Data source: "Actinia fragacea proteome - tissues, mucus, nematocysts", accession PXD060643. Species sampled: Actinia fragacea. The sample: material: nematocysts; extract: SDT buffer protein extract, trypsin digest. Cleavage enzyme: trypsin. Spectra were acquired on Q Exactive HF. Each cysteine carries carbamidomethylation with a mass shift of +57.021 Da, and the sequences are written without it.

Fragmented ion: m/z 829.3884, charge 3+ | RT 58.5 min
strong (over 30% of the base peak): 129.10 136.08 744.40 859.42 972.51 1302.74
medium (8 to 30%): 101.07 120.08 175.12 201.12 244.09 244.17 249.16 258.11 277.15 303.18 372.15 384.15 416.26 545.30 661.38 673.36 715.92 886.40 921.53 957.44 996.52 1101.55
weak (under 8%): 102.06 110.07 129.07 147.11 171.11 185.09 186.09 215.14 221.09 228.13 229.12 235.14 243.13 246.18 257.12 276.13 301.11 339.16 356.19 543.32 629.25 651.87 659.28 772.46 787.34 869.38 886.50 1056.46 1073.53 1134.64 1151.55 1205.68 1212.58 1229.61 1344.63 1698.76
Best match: YGYFQQVAGQDQEIDAQELQR
Estimated confidence: confident
PTMs: none
Elemental formula: C108H160N30O38
Mass error: -3.1 ppm
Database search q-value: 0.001
From protein: Sorcin-like isoform X1 (LOC116305206, A0A6P8IVC6)
Neutral mass: 2485.143 Da
Specificity: one end was not made by the enzyme
Order not fixed by the main ion series: Y1-G2, F4-Q5, G9-Q10
Identified fragments: Imm-Q 101.07; Imm-E 102.06; Imm-F 120.08; internal AG 129.07; Imm-Y 136.08; internal VA 171.11; y1 175.12; internal GQ 186.09; internal ID-CO 201.12; internal EI-CO 215.14; b2 221.09; internal QV 228.13; internal ID 229.12; internal EI 243.13; internal QD 244.09; internal QQ 257.12; internal QE 258.11; internal FQ 276.13; internal GQD 301.11; y2 303.18; internal QQV 356.19; internal QDQ 372.15; b3 384.15; y3 416.26; y4 545.30; b5 659.28; y5 673.36; y6 744.40; b6 787.34; y7 859.42; b7-NH3 869.38; b7 886.40; b8 957.44; y8 972.51; y9 1101.55; y10-NH3 1212.58; y10 1229.61; y11 1344.63